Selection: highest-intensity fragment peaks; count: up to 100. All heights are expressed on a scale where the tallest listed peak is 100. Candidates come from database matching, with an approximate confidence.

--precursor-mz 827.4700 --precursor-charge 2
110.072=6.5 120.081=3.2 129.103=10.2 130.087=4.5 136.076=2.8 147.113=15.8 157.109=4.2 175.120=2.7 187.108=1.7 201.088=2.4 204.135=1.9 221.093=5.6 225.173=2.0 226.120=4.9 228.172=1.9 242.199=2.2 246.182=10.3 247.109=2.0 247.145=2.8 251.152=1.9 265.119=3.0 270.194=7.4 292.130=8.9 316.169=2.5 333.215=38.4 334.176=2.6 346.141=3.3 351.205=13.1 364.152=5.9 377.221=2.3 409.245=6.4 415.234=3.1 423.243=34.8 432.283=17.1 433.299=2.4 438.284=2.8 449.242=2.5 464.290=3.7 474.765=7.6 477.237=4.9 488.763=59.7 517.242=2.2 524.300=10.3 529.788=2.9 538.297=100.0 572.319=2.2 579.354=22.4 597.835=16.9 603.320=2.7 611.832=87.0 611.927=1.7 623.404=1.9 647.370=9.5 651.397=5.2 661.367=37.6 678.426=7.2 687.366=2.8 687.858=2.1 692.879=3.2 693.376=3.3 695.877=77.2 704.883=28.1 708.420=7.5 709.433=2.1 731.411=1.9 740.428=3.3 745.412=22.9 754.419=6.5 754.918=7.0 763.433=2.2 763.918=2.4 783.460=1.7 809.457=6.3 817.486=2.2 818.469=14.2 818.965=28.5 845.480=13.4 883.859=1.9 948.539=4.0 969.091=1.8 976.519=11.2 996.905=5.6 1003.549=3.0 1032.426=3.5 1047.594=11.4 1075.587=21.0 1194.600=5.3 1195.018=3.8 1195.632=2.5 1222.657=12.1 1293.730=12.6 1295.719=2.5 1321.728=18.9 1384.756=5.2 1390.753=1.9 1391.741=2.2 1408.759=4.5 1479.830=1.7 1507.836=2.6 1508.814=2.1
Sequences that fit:
* RLPAGGVGHMVFVSVK, 0.99
PTMs: none
Monoisotopic mass: 1652.9185 Da
Share of listed intensity explained: 82%
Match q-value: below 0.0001
From protein: Large ribosomal subunit protein uL14 (rpl14, Q6LXE3)
Labelled peaks:
ion	m/z
imm(H)	110.072
imm(F)	120.081
y(1)-H2O	129.103
y(1)-NH3	130.087
y(1)	147.113
internal VS	187.108
internal PAG	226.120
y(2)-H2O	228.172
a(2)	242.199
y(2)	246.182
internal VF	247.145
b(2)	270.194
internal FVS-H2O	316.169
y(3)	333.215
internal FVS	334.176
b(9)++	423.243
y(4)	432.283
b(4)	438.284
b(10)++	488.763
b(11)-NH3++	529.788
b(11)++	538.297
y(5)	579.354
b(12)-NH3++	603.320
b(12)++	611.832
a(7)	623.404
b(7)	651.397
b(13)++	661.367
y(6)	678.426
y(14)++	692.879
y(14)++ M+1	693.376
b(14)-H2O++	695.877
b(14)++	704.883
b(8)	708.420
b(15)-H2O++	745.412
b(15)++	754.419
b(15)++ M+1	754.918
y(7)	809.457
a(9)	817.486
p-H2O++	818.469
p-NH3++	818.965
b(9)	845.480
b(10)	976.519
y(9)	1003.549
a(11)	1047.594
b(11)	1075.587
b(12)	1222.657
a(13)	1293.730
b(13)	1321.728
y(14)	1384.756
b(14)-H2O	1390.753
b(14)-NH3	1391.741
b(14)	1408.759
y(15)-H2O	1479.830
b(15)	1507.836

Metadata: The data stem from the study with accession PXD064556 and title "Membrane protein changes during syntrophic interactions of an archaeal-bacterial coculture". Species listed for the study: Nitratidesulfovibrio vulgaris str. Hildenborough and Methanococcus maripaludis S2. The sample was digested using trypsin. Fragmentation: HCD; instrument: Orbitrap Exploris 480.